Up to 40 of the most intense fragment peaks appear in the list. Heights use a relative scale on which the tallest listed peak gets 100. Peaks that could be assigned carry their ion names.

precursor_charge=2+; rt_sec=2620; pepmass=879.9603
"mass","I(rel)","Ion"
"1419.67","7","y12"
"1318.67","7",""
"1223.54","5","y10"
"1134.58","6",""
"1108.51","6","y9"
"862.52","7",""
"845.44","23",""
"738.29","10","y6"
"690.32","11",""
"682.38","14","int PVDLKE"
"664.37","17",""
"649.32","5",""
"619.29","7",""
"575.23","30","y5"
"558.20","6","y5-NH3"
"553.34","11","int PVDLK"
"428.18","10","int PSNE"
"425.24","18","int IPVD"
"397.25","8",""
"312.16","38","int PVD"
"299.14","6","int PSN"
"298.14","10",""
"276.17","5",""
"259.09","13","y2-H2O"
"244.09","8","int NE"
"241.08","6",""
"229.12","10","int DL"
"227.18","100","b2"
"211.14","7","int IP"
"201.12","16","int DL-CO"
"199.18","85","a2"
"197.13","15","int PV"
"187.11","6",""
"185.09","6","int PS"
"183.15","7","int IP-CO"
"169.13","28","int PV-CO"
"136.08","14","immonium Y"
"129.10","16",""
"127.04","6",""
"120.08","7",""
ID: LLIPVDLKEYPSNEE
Est. probability: 90%
Could also be: -
Theoretical neutral mass: 1757.9087 Da; Error: -1.5 ppm; Bonds covered: 6 of 14; Protein: ATP citrate synthase (AA0117_g249, A0A177DSJ7)

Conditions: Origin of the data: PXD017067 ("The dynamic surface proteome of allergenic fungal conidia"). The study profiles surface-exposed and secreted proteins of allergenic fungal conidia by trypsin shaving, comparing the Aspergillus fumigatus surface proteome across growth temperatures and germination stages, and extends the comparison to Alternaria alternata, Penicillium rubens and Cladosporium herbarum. Sample details: organism: Alternaria alternata; material: resting conidia. Protease used: trypsin. Note that the instrument was Q Exactive.